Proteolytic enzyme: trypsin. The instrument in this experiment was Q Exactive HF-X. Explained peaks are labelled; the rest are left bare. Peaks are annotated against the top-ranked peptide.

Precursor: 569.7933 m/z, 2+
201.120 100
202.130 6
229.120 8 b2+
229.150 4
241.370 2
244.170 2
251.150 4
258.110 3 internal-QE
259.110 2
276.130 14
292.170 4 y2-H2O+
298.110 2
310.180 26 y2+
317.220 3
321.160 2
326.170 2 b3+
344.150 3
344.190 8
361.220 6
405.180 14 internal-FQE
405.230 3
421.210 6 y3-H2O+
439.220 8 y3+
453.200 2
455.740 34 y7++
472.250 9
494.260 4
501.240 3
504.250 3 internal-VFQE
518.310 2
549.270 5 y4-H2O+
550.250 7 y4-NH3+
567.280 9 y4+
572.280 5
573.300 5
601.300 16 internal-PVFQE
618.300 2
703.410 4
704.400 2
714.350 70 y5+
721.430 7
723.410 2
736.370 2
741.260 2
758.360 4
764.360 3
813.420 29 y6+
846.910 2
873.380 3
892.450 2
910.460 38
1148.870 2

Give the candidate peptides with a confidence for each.
#1 DIPVFQEYK (0.99)

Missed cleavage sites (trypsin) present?
Missed sites: 0.

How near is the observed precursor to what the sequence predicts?
Taking 569.7926 as the calculated m/z, the error equals +1.2 ppm.